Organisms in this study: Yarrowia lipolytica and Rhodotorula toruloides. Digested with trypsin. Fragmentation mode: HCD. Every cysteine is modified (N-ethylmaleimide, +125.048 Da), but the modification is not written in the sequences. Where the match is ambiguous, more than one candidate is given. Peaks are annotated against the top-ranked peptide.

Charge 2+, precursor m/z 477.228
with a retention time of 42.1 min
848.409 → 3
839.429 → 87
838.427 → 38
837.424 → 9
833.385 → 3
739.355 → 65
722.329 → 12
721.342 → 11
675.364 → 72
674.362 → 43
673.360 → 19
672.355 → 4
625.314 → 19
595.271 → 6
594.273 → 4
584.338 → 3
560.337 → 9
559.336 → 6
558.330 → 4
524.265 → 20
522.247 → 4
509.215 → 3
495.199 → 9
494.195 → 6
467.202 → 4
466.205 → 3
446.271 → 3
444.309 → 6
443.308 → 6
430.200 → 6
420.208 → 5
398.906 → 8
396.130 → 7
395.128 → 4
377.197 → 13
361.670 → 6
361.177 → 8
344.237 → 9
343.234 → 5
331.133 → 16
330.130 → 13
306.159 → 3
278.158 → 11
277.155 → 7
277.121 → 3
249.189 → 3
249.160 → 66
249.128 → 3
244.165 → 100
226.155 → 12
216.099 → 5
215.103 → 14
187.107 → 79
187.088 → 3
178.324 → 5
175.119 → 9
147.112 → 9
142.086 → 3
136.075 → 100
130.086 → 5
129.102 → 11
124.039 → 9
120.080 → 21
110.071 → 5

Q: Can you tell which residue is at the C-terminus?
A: It is arginine (R).

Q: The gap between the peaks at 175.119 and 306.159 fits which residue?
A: They sit 131.040 apart, and that matches methionine (M) (residue mass 131.040).

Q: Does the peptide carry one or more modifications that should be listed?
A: None.

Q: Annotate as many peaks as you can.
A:
a2	187.107
y6	739.355
y7	838.427
imm F	120.080
y4	524.265
y5	625.314
b2	215.103
y3	377.197
y6-NH3	722.329
y6-H2O	721.342
y1	175.119
y6-H2O²⁺	361.177
y6-NH3²⁺	361.670
y2	306.159

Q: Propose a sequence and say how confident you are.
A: DVNTFAMR
Certainty: 99%

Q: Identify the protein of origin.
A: Nucleolar protein 56 (Rt10032_c02g1152, A0A511KAY1, Rhodotorula toruloides), residues 218 to 225 (not unique: other genes encoding it, 2).

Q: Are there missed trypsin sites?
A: No, none.

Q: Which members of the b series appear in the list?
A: b2.